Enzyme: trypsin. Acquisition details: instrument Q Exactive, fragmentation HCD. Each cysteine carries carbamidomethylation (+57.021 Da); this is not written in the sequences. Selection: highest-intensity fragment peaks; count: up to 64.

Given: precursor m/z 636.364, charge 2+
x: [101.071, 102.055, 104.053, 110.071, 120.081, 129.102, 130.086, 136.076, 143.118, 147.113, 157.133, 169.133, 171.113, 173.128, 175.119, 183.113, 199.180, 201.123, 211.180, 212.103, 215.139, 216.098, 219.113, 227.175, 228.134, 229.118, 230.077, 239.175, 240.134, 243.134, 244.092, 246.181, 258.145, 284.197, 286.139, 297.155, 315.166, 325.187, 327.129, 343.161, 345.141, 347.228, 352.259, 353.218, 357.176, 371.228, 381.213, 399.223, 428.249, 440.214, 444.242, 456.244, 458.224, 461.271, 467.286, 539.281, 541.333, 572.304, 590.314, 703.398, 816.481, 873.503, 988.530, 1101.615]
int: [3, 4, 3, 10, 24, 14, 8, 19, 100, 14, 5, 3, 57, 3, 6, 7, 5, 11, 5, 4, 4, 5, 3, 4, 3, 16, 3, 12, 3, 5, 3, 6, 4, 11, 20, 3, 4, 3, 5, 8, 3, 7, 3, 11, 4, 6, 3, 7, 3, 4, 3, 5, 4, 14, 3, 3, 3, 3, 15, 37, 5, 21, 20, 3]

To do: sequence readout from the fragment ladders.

The precursor appears at m/z 636.364 with charge 2+; its neutral mass is 1270.713 Da.

y ions in order from the C-terminus, measured from water plus a proton (19.018):
y1 147.113: +128.095 = K
y2 246.181: +99.068 = V
y3 347.228: +101.047 = T
y4 461.271: +114.043 = N
y5 590.314: +129.043 = E
y6 703.398: +113.084 = L/I
y7 816.481: +113.083 = L/I
y8 873.503: +57.022 = G
y9 988.530: +115.027 = D
y10 1101.615: +113.085 = L/I
Final y -> MH+: 170.11 = maybe A + V, or G + L/I; order not shown

We read the b series from the N-terminus, starting from a proton (1.007):
b2 171.113: +170.106 = maybe A + V, or G + L/I; order not shown
b3 284.197: +113.084 = L/I
b4 399.223: +115.026 = D
b5 456.244: +57.021 = G

Putting the steps together: <170.106>LDGLLENTVK. This is not a full sequence. Mass does not tell L from I, so L stands for either.

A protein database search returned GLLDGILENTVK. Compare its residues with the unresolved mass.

- GL: calculated 170.106, observed 170.106
Calculated mass 1270.713 Da; observed 1270.713 Da.

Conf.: 99%
Matched peaks: 143.118 a2 | 171.113 b2 | 703.398 y6 | 873.503 y8 | 988.530 y9 | 286.139 internal-LDG | 229.118 internal-LD | 590.314 y5 | 147.113 y1 | 129.102 y1-H2O | 461.271 y4 | 201.123 internal-TV | 284.197 b3 | 130.086 y1-NH3 | 183.113 internal-TV-H2O | 399.223 b4 | 347.228 y3 | 371.228 a4 | 246.181 y2 | 243.134 internal-LE | 199.180 internal-LL-CO | 327.129 internal-ENT-H2O | 816.481 y7 | 216.098 internal-NT | 456.244 b5 | 102.055 Imm-E | 215.139 internal-LE-CO | 357.176 internal-LEN | 458.224 internal-LENT | 227.175 internal-LL | 315.166 internal-NTV | 428.249 y8-H2O++ | 572.304 y5-H2O | 345.141 internal-ENT | 444.242 y4-NH3 | 381.213 b4-H2O | 1101.615 y10 | 173.128 internal-TV-CO | 244.092 internal-EN | 297.155 internal-NTV-H2O